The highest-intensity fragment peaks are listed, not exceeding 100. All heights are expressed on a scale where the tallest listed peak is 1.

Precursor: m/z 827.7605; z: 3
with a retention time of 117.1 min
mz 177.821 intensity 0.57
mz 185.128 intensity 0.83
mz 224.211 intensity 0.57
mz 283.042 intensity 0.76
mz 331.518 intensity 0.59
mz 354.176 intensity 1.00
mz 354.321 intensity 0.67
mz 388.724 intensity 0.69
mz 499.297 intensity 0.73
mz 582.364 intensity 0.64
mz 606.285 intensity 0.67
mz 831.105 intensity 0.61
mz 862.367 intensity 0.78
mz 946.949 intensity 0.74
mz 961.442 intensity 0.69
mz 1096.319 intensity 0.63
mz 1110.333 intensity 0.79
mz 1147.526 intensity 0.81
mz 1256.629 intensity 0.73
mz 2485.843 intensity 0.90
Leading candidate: ALQQLGVTPQQAVWVDAEEDGVK
Confidence: 60%
Precursor neutral mass: 2480.260 Da
Matched peaks: 354.176 is PQQ internal, 185.128 is b2, 1147.526 is y10, 862.367 is y8, 961.442 is y9

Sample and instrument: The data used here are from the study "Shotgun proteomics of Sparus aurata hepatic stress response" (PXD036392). Source species: Sparus aurata. Sample conditions: material: liver; trial: overcrowding; time: 54 days. Protease: trypsin. Note that the instrument was Q Exactive.